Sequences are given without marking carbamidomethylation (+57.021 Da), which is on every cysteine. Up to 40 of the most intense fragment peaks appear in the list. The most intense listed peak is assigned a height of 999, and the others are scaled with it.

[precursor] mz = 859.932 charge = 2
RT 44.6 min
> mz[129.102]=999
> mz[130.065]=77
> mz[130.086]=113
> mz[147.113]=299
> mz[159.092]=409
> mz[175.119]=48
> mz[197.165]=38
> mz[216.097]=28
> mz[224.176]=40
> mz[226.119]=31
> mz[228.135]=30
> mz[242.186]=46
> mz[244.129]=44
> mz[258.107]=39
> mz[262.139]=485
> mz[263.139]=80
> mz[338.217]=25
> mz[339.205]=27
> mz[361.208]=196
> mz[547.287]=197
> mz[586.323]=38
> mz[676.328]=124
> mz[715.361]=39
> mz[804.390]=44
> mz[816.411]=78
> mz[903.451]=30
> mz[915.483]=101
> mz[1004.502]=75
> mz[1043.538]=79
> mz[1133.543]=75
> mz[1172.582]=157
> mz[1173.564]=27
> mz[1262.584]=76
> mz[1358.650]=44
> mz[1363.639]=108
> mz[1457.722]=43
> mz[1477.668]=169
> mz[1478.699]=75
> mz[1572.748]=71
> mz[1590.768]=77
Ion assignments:
y1	147.11
y2	262.14
y3	361.21
y4	547.29
y5	676.33
y6	804.39
y7	903.45
y8	1004.50
y9	1133.54
y10	1262.58
y11	1363.64
y12	1477.67
y13	1590.77
b2	242.19
b5	586.32
b6	715.36
b7	816.41
b8	915.48
b9	1043.54
b10	1172.58
b11	1358.65
b12	1457.72
b13	1572.75
y1-H2O	129.10
y1-NH3	130.09
y2-H2O	244.13
b2-H2O	224.18
b3-H2O	338.22
b3-NH3	339.21
internal NT	216.10
internal LN	228.14
internal QE	258.11
imm(W)	159.09
Rank 1: KLNTEETVQEWVDK
Est. probability: 99%
Alternative assignments: none
PTMs: none; Chemical formula: C75H119N19O27; Matched intensity: 92%; Bonds covered: 13 of 13; From protein: Tyrosine--tRNA ligase (tyrS, P0AGK0); Protein positions: 90-103; Species: Escherichia coli; Observed mass: 1717.849 Da

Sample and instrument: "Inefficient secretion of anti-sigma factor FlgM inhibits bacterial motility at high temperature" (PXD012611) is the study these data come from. The sample was obtained from Escherichia coli. Sample conditions: run type: fraction series; material: cells; pool: peptides of all growth temperatures (37°C and 42°C); extract: high pH reversed-phase peptide fraction. The sample was digested using trypsin. For these measurements the instrument was Q Exactive.